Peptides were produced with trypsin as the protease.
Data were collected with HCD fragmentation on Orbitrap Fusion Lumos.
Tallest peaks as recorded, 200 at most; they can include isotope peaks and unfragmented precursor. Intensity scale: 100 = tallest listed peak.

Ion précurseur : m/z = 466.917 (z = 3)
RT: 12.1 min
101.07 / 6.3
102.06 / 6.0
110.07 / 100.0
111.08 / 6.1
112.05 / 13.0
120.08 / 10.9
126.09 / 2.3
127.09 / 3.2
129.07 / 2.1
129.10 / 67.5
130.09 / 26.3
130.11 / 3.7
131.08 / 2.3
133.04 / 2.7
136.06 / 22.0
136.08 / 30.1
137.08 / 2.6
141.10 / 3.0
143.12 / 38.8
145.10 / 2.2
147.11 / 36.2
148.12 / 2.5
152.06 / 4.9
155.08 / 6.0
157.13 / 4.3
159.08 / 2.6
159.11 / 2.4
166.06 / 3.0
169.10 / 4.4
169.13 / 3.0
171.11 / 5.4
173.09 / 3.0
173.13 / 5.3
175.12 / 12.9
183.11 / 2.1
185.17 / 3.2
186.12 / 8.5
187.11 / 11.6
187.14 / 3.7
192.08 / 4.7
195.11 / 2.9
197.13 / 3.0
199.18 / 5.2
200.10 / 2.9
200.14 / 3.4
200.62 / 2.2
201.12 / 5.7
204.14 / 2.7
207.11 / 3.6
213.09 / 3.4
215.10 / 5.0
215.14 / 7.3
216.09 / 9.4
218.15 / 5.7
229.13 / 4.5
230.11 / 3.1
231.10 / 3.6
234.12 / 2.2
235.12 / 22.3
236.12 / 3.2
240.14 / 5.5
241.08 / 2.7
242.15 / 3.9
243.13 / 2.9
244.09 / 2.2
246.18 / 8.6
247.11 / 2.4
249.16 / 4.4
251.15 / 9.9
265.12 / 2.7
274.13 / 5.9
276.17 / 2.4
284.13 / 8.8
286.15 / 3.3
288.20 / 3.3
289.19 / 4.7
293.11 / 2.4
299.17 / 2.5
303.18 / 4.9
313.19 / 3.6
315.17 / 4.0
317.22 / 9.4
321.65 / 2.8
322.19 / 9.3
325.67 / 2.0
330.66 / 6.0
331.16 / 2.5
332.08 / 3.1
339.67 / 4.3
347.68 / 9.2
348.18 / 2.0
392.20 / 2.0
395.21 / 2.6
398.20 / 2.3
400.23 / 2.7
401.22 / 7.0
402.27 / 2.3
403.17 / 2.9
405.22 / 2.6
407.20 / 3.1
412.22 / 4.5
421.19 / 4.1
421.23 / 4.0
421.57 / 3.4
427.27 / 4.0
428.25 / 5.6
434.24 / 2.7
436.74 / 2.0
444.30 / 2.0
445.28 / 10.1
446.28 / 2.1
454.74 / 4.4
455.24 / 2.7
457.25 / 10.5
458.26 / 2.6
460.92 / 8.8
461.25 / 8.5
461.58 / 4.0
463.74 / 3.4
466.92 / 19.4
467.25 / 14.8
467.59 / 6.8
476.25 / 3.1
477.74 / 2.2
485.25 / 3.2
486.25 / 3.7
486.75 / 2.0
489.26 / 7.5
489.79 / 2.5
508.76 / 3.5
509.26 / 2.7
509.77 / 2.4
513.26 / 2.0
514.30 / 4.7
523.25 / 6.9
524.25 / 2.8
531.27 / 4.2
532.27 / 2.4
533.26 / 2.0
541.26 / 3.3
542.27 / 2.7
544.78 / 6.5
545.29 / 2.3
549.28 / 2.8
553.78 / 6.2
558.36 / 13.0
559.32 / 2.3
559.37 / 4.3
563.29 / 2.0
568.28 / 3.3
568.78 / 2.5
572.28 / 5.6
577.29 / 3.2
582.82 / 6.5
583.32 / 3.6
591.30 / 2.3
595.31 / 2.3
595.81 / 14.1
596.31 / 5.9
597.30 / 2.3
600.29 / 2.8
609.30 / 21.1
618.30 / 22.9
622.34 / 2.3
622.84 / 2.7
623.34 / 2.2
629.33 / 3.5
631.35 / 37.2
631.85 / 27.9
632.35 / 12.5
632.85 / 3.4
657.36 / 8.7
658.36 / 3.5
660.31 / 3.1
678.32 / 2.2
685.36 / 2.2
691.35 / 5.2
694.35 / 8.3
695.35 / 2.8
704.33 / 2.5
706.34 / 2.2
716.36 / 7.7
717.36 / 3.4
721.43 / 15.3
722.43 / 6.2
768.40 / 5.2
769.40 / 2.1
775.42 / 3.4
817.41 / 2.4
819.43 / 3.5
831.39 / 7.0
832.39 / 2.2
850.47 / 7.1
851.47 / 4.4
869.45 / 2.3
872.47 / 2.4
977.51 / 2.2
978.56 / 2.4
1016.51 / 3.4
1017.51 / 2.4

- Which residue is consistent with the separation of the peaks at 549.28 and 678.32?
  The gap comes to 129.04. The residue that fits is glutamate (E), residue mass 129.04.

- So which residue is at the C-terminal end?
  Lysine, i.e. K.

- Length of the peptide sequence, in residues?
  Peptide length = 12 residues.

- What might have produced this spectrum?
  {"HPGEKEYLQAVK": "99%"}

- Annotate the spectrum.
  y1 at 147.11; y2 at 246.18; y3 at 317.22; y3++ at 159.11; y4 at 445.28; y5 at 558.36; y6 at 721.43; y7 at 850.47; y8 at 978.56; y8++ at 489.79; y10++ at 582.82; y11++ at 631.35; y11+++ at 421.23; b2 at 235.12; b4 at 421.19; b5 at 549.28; b6 at 678.32; b6++ at 339.67; b8++ at 477.74; b10++ at 577.29; y1-H2O at 129.10; y1-NH3 at 130.09; y4-H2O at 427.27; y4-NH3 at 428.25; y11-H2O++ at 622.34; y11-NH3++ at 622.84; b3-H2O at 274.13; b4-H2O at 403.17; b5-H2O at 531.27; b6-H2O at 660.31; b6-H2O++ at 330.66; b10-H2O++ at 568.28; b11-NH3++ at 618.30; p-H2O+++ at 460.92; p+++ at 466.92; internal PG-CO at 127.09; internal AV-CO at 143.12; internal PG at 155.08; internal AV at 171.11; internal QA at 200.10; internal LQ at 242.15; internal EY-CO at 265.12; internal PGE at 284.13; internal EY at 293.11; internal QAV at 299.17; internal LQA at 313.19; internal GEK at 315.17; internal YLQ at 405.22; internal PGEK at 412.22; internal YLQA at 476.25; internal PGEKE at 541.26; internal PGEKEY at 704.33; immonium Q at 101.07; immonium E at 102.06; immonium H at 110.07; immonium Y at 136.08; immonium H M+1 at 111.08; y1-H2O M+1 at 130.11; immonium Y M+1 at 137.08; y1 M+1 at 148.12; b2 M+1 at 236.12; b6-H2O++ M+1 at 331.16; y11+++ M+1 at 421.57; y4 M+1 at 446.28; p-H2O+++ M+1 at 461.25; p-H2O+++ M+2 at 461.58; p+++ M+1 at 467.25; p+++ M+2 at 467.59; b5-H2O M+1 at 532.27; y5 M+1 at 559.37; b10-H2O++ M+1 at 568.78; y10++ M+1 at 583.32; y11-NH3++ M+1 at 623.34; y11++ M+1 at 631.85; y11++ M+2 at 632.35; y11++ M+3 at 632.85; y6 M+1 at 722.43; y7 M+1 at 851.47